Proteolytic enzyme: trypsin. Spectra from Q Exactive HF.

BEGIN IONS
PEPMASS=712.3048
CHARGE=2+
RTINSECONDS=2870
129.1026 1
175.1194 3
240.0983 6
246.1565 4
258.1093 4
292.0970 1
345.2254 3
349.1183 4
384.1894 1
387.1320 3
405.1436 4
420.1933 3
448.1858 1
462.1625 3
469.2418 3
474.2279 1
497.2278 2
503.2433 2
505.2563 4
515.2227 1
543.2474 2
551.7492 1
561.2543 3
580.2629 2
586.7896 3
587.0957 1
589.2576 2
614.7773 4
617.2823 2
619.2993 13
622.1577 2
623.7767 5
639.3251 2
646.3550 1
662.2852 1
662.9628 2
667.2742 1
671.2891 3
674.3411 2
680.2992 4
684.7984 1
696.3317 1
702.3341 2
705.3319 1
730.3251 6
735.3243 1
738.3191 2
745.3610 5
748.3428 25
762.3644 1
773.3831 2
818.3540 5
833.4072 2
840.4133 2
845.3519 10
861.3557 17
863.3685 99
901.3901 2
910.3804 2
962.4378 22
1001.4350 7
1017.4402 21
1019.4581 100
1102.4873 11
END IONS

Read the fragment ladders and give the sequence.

Precursor m/z = 712.3048, charge = 2+, neutral mass = 1422.595 Da.

y series, read from the C-terminus, beginning at water plus a proton (19.018):
y1 175.1194: +156.1016 = R
y2 246.1565: +71.0371 = A
y3 345.2254: +99.0689 = V
y4 505.2563: +160.0309 = C(+57.02)
y5 619.2993: +114.0430 = N
y6 748.3428: +129.0435 = E
y7 863.3685: +115.0257 = D
y8 962.4378: +99.0693 = V
y9 1019.4581: +57.0203 = G
From the final y ion to the full peptide (MH+): 404.14 = a gap of unknown composition

Here is the b series, read from the N-terminus and starting from a proton (1.007):
b ion 258.1093: +257.1020 = a mass that would fit A + W, or C(+57.02) + P, or E + Q
b ion 405.1436: +147.0343 = M(+15.99)
b ion 462.1625: +57.0189 = G

Together the steps give [257.1020 Da]M[Oxidation]GVDENC[Carbamidomethyl]VAR, with each open stretch written as its mass.

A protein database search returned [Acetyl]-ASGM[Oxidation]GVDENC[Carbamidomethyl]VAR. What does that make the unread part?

[Acetyl]-ASG weighs 257.101, for the gap of 257.1020.
Its calculated mass is 1422.587 Da, and the precursor gives 1422.595.

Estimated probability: 99%
Fragment annotation:
ion	m/z
y9+	1019.4581
y7+	863.3685
y6+	748.3428
y8+	962.4378
y5+	619.2993
y7-H2O+	845.3519
y6-H2O+	730.3251
b3-H2O+	240.0983
y4+	505.2563
b3+	258.1093
precursor-CH4SO++	680.2992
y2+	246.1565
internal-SGM[Oxidation]G	349.1183
b4+	405.1436
b5+	462.1625
y3+	345.2254
y1+	175.1194
b4-H2O+	387.1320
internal-SGM[Oxidation]	292.0970